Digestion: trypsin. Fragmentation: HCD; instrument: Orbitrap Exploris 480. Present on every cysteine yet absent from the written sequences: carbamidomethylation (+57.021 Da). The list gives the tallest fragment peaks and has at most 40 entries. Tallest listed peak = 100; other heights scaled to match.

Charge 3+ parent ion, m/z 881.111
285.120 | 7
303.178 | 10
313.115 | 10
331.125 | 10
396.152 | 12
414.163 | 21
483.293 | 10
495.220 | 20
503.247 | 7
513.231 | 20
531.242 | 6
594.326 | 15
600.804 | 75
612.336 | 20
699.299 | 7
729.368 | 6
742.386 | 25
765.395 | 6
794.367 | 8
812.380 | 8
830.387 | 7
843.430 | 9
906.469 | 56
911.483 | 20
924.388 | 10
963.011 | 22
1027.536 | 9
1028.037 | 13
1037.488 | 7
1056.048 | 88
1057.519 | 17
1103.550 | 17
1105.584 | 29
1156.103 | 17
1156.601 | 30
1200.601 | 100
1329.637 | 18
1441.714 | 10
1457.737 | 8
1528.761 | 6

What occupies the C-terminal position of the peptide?
Arginine, i.e. R.

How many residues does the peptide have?
Residue count: 25.

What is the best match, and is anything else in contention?
GDGTTVGELPSVAKEPPYTPNVEQR 0.99

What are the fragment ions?
303.178 (y2), 313.115 (b4-H2O), 331.125 (b4), 414.163 (b5-H2O), 483.293 (internal PSVAK), 503.247 (a6), 513.231 (b6-H2O), 531.242 (b6), 600.804 (y10 2+), 612.336 (internal PSVAKE), 699.299 (b8-H2O), 729.368 (y12 2+), 742.386 (y6), 812.380 (b9-H2O), 830.387 (b9), 843.430 (y7), 906.469 (y16 2+), 963.011 (y17 2+), 1027.536 (y18 2+), 1028.037 (y18 2+ isotope), 1056.048 (y19 2+), 1103.550 (y9), 1105.584 (y20 2+), 1156.103 (y21 2+), 1156.601 (y21 2+ isotope), 1200.601 (y10), 1329.637 (y11), 1441.714 (b15), 1457.737 (y12), 1528.761 (y13)

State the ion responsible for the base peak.
The ion y10 gives the peak at m/z 1200.601; it corresponds to the last 10 residues (PPYTPNVEQR), charge 1+.

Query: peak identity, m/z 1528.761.
m/z 1528.761: y13, the last 13 residues (AKEPPYTPNVEQR), charge 1+.

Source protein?
Peptidase, S9B (Dipeptidyl peptidase IV) subfamily (MXAN_6038, Q1CZK0), residues 464 to 488.